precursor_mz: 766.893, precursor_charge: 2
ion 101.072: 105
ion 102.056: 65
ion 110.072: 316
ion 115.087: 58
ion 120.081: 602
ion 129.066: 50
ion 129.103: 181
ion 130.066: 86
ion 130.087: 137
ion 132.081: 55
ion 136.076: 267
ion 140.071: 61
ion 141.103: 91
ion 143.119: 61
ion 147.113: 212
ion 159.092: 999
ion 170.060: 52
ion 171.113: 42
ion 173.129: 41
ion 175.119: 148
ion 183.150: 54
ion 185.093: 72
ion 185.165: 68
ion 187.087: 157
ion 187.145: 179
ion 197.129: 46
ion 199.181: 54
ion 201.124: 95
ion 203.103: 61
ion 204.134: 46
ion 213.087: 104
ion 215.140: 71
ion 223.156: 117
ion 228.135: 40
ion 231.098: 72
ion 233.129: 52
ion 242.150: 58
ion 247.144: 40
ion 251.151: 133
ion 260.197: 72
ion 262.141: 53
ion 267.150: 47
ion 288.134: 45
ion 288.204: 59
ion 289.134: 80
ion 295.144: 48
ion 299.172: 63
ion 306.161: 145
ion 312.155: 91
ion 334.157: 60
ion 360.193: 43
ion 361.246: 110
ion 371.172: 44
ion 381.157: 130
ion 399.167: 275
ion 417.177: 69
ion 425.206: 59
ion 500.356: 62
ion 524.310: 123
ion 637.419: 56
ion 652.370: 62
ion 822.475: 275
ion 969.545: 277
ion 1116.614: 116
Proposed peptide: ETWFFGLQYTIK
Certainty: very high
PTMs: none
Elemental formula: C76H105N15O19
Monoisotopic mass: 1531.7711 Da
Matched intensity: 66%
Backbone bonds with an ion: 9 of 11
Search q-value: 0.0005
Source protein: Merlin (NF2, P35240)
Residues: 58-69
Measured neutral mass: 1531.771 Da
Residues whose order the peaks leave open: E1-T2, G6-L7
Peaks accounted for: 147.113 y1 +K | 260.197 y2 +I | 361.246 y3 +T | 524.310 y4 +Y | 652.370 y5 +Q | 822.475 y7 +GL | 969.545 y8 +F | 1116.614 y9 +F | 231.098 b2 +ET | 417.177 b3 +W | 129.103 y1-H2O | 130.087 y1-NH3 | 213.087 b2-H2O | 399.167 b3-H2O | 102.056 a1 | 203.103 a2 | 143.119 int GL-CO | 171.113 int GL | 187.145 int TI-CO | 197.129 int TI-H2O | 215.140 int TI | 242.150 int LQ | 267.150 int FF-CO | 288.134 int TW | 295.144 int FF | 299.172 int GLQ | 306.161 int WF-CO | 334.157 int WF | 101.072 imm(Q) | 120.081 imm(F) | 136.076 imm(Y) | 159.092 imm(W)

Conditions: The biological source of the sample is Homo sapiens. Sample conditions: strain: U2OS; material: cells; treatment: MG132 (proteasome inhibitor); dose: 10 µM; time: 4 h; medium: DMEM with 10% fetal bovine serum; extract: diGly (K-ε-GG) antibody enrichment; fraction: pool P2. The sample was digested using trypsin. MS/MS on Q Exactive, fragmentation by HCD.